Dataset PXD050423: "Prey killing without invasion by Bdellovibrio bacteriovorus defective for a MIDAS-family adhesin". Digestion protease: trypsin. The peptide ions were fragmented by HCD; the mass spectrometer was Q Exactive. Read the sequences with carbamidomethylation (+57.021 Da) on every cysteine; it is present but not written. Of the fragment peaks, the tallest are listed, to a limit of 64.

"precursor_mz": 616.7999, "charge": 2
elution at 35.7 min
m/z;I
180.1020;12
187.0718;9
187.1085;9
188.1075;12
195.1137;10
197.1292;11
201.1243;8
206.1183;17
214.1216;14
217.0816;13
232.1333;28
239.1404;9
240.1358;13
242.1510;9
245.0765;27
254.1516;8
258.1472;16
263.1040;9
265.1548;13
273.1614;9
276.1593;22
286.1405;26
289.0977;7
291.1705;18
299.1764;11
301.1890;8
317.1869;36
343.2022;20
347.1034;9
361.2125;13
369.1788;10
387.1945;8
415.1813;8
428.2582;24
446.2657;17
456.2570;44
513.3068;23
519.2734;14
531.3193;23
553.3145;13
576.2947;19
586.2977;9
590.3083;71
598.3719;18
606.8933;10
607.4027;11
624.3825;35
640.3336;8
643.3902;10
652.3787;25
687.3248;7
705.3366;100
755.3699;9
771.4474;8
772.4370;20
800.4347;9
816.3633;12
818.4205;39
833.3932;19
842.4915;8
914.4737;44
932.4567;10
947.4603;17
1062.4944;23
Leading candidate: GLDEIDACIAR
Confidence in the match: confident
Chemical formula: C50H85N15O19S
Theoretical neutral mass: 1231.5867 Da
Error: -1.2 ppm
Intensity explained: 29%
Order taken from the database: G1-L2, C8-R11
Matched peaks: 258.15: a3; 286.14: b3; 347.10: int(DAC); 415.18: b4; 519.27: y4; 590.31: y5; 687.32: y6-H2O; 705.34: y6; 818.42: y7; 947.46: y8; 1062.49: y9